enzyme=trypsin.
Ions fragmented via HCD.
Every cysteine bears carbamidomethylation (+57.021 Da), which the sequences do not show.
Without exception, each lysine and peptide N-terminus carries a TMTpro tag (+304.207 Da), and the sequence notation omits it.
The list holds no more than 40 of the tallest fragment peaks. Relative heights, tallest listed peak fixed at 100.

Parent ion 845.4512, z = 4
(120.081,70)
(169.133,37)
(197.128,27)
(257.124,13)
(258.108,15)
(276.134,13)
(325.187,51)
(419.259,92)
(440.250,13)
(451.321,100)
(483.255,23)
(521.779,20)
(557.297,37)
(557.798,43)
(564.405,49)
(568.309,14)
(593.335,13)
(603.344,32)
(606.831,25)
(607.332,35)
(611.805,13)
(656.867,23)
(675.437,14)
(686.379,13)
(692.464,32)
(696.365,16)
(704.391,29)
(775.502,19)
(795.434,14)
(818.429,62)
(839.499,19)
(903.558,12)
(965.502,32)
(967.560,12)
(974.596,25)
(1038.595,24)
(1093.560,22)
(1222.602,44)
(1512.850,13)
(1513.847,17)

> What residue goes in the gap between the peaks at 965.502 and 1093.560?
The observed gap, 128.058, agrees with the residue mass of glutamine (Q), 128.059.

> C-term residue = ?
Lysine (K).

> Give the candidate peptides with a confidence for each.
NPSTNFQEPVQPLTQQQVAQM[Oxidation]QLK
Confidence: 90%

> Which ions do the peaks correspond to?
y1+ 451.321, b1+ 419.259, imm(F) 120.081, b5+ 818.429, internal-PVQ 325.187, y2+ 564.405, b8+ 1222.602, internal-PV-CO 169.133, b6+ 965.502, b3+ 603.344, y3+ 692.464, b4+ 704.391, internal-PV 197.128, y6-CH4SO+ 974.596, y6+ 1038.595, b7+ 1093.560, y4+ 839.499, y4-CH4SO+ 775.502, internal-PLTQQQ 696.365, internal-QE 258.108, internal-PLTQQ 568.309, y3-NH3+ 675.437, internal-QQ 257.124, internal-QPLT 440.250, internal-FQ 276.134, b4-H2O+ 686.379, y5-CH4SO+ 903.558, y5+ 967.560